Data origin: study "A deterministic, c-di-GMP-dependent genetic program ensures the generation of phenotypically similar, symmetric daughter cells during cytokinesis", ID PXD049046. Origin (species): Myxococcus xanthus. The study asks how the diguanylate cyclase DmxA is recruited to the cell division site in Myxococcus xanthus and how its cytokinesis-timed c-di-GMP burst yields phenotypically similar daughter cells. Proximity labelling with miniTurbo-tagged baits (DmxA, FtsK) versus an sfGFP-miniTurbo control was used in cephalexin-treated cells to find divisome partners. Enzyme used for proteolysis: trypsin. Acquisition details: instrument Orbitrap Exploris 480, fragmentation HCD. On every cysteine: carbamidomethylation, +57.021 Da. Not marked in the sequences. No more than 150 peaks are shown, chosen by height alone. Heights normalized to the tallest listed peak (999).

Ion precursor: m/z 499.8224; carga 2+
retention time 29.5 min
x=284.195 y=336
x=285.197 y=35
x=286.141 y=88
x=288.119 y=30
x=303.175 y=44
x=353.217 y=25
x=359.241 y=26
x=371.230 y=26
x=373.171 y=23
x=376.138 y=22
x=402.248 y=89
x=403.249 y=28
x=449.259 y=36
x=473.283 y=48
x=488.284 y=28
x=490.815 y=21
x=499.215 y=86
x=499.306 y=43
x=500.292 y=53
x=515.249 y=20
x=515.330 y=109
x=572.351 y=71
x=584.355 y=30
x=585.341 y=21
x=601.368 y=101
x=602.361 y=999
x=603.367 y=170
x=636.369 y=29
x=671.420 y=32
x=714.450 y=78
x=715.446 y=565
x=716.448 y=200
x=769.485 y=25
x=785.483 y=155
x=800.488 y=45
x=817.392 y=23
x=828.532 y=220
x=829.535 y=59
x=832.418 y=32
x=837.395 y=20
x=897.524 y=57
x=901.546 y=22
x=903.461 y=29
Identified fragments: y2 +QR 303.175; y3 +V 402.248; y4 +L 515.330; y5 +S 602.361; y6 +I 715.446; y7 +L 828.532; b3 +GLL 284.195; y5-H2O 584.355; y5-NH3 585.341; precursor-H2O²⁺ 490.815; b3 isotope 285.197; y3 isotope 403.249; y5 isotope 603.367; y6 isotope 716.448; y7 isotope 829.535
Assignment: GLLISLVQR, probability 99%
Mods: none
Monoisotopic mass: 997.6284 Da
Error: +1.8 ppm
Explained intensity: 70%
Bond coverage: 6 of 8
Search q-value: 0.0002
Precursor neutral mass: 997.630 Da